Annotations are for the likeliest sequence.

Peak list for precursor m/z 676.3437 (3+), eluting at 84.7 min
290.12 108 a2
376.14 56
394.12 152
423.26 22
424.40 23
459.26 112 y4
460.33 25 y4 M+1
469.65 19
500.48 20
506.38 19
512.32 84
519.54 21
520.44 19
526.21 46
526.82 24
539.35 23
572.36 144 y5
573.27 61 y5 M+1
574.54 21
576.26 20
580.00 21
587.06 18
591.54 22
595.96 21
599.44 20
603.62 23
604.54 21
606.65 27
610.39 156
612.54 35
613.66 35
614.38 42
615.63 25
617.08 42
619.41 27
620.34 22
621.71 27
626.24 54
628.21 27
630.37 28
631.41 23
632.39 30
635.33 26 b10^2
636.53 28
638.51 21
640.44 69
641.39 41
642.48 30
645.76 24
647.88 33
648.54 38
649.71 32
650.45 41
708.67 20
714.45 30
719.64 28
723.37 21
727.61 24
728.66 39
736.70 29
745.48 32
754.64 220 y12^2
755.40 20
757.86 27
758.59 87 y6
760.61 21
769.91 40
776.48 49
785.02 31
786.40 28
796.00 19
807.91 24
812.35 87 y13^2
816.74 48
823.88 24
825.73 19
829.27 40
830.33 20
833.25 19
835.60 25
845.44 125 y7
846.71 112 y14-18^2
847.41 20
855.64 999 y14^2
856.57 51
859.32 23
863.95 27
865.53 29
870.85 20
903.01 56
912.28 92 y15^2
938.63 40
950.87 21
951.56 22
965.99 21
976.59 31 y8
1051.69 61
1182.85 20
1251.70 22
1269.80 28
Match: [+57.0215]-FLSDFRDLMSWINGIR
Match probability: 85%
Precursor error: -0.1 ppm; Matched intensity: 44%

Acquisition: Species in the dataset: Mus musculus and Rattus norvegicus. Sample details: material: brain membrane fraction; treatment: affinity purification with anti-RTN4R; method: Orbitrap Elite, CID top10. Enzyme used for proteolysis: trypsin. The fragment scans are low resolution (about ±0.5 m/z).